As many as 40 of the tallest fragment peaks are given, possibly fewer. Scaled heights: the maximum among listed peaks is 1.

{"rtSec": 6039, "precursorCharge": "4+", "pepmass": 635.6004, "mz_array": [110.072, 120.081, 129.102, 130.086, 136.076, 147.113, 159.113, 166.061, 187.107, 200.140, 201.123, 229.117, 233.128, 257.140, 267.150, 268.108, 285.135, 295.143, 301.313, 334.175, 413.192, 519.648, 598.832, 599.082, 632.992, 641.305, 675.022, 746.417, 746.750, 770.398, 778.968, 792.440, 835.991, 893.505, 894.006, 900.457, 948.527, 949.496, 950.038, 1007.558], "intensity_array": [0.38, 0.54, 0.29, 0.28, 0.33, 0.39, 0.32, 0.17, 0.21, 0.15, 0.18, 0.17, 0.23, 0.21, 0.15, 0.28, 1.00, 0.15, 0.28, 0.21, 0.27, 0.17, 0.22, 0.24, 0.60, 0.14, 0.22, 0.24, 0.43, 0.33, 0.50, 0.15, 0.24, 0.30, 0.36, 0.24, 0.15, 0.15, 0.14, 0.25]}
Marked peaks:
147.113: y1 +K
778.968: y13 2+
519.648: y13 3+
835.991: y14 2+ +N
893.505: y15 2+ +D
950.038: y16 2+ +I
1007.558: y17 2+ +D
598.832: y20 4+ +HQL
285.135: b2 +FH
413.192: b3 +Q
641.305: b5 +LD
129.102: y1-H2O
130.086: y1-NH3
257.140: a2
201.123: int(SI)
229.117: int(LD)
110.072: Imm-H
120.081: Imm-F
599.082: y20 4+ isotope
894.006: y15 2+ isotope
Possible peptides:
1. FHQLDIDNPQSIRALRDFLLK [0.90]
Modified residues: none
Elemental formula: C115H183N33O32
Matched intensity: 56%
Bonds covered: 9 of 20
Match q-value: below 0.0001
Species: Mus musculus

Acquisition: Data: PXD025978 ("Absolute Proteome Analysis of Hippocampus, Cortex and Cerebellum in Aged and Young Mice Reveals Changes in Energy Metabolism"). The sample analysed here came from Mus musculus. Digestion was done with trypsin. Instrument: Q Exactive HF; fragmentation: HCD.